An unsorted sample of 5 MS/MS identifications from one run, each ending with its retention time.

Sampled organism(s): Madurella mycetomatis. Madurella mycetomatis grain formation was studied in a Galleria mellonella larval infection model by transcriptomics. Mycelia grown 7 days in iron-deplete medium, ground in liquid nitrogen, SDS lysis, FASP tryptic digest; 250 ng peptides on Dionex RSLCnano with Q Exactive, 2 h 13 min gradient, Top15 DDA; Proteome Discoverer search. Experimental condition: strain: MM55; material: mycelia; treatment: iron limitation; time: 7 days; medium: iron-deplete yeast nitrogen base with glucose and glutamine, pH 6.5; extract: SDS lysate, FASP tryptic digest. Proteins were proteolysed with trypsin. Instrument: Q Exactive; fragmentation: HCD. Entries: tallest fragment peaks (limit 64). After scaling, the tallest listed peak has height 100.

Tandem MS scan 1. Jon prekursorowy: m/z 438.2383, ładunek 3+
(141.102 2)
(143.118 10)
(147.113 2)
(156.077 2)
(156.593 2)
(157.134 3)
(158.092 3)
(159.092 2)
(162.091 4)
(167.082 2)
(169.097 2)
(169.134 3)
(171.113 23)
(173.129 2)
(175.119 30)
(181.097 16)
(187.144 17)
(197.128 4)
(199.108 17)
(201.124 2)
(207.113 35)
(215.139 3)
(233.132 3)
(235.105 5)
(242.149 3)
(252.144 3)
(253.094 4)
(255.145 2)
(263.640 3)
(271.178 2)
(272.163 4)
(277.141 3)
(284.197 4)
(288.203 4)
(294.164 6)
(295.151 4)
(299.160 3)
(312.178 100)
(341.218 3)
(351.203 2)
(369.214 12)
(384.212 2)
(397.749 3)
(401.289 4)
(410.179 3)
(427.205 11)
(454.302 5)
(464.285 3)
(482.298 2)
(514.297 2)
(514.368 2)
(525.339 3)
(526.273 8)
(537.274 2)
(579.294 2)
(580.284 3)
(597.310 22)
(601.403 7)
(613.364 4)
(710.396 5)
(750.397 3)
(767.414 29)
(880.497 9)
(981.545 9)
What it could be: {"YAPTIGIAVDHR": "99%"}
Peak labels: 175.119 (y1), 312.178 (y2), 156.593 (y2^2+), 427.205 (y3), 526.273 (y4), 263.640 (y4^2+), 597.310 (y5), 299.160 (y5^2+), 710.396 (y6), 767.414 (y7), 384.212 (y7^2+), 880.497 (y8), 981.545 (y9), 235.105 (b2), 158.092 (y1-NH3), 295.151 (y2-NH3), 410.179 (y3-NH3), 579.294 (y5-H2O), 580.284 (y5-NH3), 207.113 (a2), 141.102 (internal-AP-CO), 143.118 (internal-IG-CO), 169.097 (internal-AP), 171.113 (internal-IG), 181.097 (internal-PT-H2O), 187.144 (internal-TI-CO), 197.128 (internal-TI-H2O), 199.108 (internal-PT), 215.139 (internal-TI), 242.149 (internal-GIA), 253.094 (internal-DH), 284.197 (internal-IGI), 341.218 (internal-GIAV), 369.214 (internal-PTIG), 482.298 (internal-PTIGI)
Elution time: 31.3 minutes

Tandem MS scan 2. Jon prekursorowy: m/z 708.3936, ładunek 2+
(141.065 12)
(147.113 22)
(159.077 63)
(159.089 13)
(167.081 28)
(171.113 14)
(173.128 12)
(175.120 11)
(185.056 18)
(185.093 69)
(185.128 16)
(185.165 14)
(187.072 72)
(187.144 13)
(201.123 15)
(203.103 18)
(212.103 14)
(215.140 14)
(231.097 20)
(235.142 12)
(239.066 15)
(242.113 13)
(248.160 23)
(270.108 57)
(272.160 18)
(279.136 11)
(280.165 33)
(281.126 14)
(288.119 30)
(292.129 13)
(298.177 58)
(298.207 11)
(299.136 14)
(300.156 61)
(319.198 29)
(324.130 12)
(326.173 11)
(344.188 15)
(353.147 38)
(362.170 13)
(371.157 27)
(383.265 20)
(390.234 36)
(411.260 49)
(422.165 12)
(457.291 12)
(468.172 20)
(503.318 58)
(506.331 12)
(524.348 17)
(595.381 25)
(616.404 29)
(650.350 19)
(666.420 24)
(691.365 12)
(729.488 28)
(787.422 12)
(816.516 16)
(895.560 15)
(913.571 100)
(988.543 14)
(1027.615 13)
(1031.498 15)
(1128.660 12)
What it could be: {"DATTNPSLILAATK": "99%"}
Peak labels: 147.113 (y1), 248.160 (y2), 319.198 (y3), 390.234 (y4), 503.318 (y5), 616.404 (y6), 729.488 (y7), 816.516 (y8), 913.571 (y9), 457.291 (y9^2+), 1027.615 (y10), 1128.660 (y11), 187.072 (b2), 288.119 (b3), 895.560 (y9-H2O), 270.108 (b3-H2O), 371.157 (b4-H2O), 159.077 (a2), 167.081 (internal-PS-H2O), 173.128 (internal-SL-CO), 185.093 (internal-PS), 185.128 (internal-LA), 201.123 (internal-SL), 203.103 (internal-TT), 212.103 (internal-NP), 280.165 (internal-PSL-H2O), 281.126 (internal-NPS-H2O), 298.177 (internal-PSL), 299.136 (internal-NPS), 411.260 (internal-PSLI), 524.348 (internal-PSLIL), 595.381 (internal-PSLILA)
Elution time: 52.2 minutes

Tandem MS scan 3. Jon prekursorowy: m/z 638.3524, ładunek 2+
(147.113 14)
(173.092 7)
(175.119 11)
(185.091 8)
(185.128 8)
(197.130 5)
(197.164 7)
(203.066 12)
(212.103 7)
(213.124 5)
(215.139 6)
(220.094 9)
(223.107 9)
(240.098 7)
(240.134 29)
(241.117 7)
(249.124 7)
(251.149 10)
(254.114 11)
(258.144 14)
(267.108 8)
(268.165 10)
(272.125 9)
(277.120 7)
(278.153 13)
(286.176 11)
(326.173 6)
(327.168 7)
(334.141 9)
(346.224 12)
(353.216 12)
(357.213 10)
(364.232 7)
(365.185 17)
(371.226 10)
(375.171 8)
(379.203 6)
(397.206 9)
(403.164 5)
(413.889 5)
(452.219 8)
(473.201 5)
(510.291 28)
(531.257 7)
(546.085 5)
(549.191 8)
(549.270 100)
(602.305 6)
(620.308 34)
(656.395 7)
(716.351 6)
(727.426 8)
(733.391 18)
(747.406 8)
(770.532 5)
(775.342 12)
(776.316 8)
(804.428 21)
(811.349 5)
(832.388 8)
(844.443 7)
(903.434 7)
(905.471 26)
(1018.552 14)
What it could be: {"KEITALAPSSMK": "99%"}
Peak labels: 147.113 (y1), 278.153 (y2), 365.185 (y3), 452.219 (y4), 549.270 (y5), 620.308 (y6), 733.391 (y7), 804.428 (y8), 905.471 (y9), 1018.552 (y10), 258.144 (b2), 371.226 (b3), 656.395 (b6), 727.426 (b7), 531.257 (y5-H2O), 602.305 (y6-H2O), 240.134 (b2-H2O), 241.117 (b2-NH3), 353.216 (b3-H2O), 173.092 (internal-TA), 185.091 (internal-PS), 185.128 (internal-AL), 197.130 (internal-IT-H2O), 215.139 (internal-IT), 254.114 (internal-PSS-H2O), 268.165 (internal-ITA-H2O), 272.125 (internal-PSS), 286.176 (internal-ITA), 357.213 (internal-TALA), 403.164 (internal-PSSM)
Elution time: 24.0 minutes

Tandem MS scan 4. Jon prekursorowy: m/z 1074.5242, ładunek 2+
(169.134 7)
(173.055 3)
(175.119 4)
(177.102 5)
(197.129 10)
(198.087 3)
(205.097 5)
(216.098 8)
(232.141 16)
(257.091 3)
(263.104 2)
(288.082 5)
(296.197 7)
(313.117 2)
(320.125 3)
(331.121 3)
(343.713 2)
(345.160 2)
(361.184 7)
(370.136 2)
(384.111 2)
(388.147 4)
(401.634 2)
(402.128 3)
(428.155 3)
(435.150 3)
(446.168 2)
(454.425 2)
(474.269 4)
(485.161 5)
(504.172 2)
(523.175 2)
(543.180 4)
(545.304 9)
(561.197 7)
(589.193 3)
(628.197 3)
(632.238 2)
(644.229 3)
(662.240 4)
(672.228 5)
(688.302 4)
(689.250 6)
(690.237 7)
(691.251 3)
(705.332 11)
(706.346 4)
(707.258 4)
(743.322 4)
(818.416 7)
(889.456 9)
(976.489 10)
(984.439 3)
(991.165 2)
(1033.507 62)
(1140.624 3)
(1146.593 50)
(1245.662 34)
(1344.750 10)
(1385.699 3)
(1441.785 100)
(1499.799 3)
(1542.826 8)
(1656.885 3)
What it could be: {"GFDGDNTPVVLGSALC(+57.02)ALEGR": "99%"}
Peak labels: 175.119 (y1), 232.141 (y2), 361.184 (y3), 474.269 (y4), 545.304 (y5), 705.332 (y6), 818.416 (y7), 889.456 (y8), 976.489 (y9), 1033.507 (y10), 1146.593 (y11), 1245.662 (y12), 1441.785 (y14), 1542.826 (y15), 1656.885 (y16), 205.097 (b2), 320.125 (b3), 707.258 (b7), 688.302 (y6-NH3), 589.193 (b6-NH3), 689.250 (b7-H2O), 690.237 (b7-NH3), 984.439 (b10-H2O), 177.102 (a2), 169.134 (internal-PV-CO), 173.055 (internal-DG), 197.129 (internal-PV), 198.087 (internal-NT-H2O), 216.098 (internal-NT), 263.104 (internal-FD), 288.082 (internal-DGD), 296.197 (internal-PVV), 345.160 (internal-ALC(+57.02)), 388.147 (internal-GDNT), 402.128 (internal-DGDN), 435.150 (internal-FDGD)
Elution time: 85.3 minutes

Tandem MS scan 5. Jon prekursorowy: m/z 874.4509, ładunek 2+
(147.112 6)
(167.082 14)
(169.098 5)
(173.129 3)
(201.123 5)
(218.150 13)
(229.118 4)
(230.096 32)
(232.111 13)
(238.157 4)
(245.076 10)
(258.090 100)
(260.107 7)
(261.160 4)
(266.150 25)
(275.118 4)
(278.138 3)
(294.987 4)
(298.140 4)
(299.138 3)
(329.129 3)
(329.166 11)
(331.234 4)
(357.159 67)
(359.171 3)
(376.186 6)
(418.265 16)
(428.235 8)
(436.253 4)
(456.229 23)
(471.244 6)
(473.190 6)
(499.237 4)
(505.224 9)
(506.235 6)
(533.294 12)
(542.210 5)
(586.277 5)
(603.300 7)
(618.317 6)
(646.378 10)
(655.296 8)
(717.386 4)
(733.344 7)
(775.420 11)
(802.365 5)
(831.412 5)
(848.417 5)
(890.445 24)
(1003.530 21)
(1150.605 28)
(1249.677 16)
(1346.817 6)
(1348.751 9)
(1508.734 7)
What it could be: {"AAPC(+57.02)VVFLDELDSIAK": "99%"}
Peak labels: 147.112 (y1), 218.150 (y2), 331.234 (y3), 418.265 (y4), 533.294 (y5), 646.378 (y6), 775.420 (y7), 890.445 (y8), 1003.530 (y9), 1150.605 (y10), 1249.677 (y11), 1348.751 (y12), 499.237 (b5), 201.123 (y2-NH3), 329.129 (internal-APC(+57.02)), 357.159 (internal-PC(+57.02)V), 376.186 (internal-FLD), 456.229 (internal-PC(+57.02)VV), 471.244 (internal-LDEL), 473.190 (internal-DELD), 603.300 (internal-PC(+57.02)VVF)
Elution time: 89.5 minutes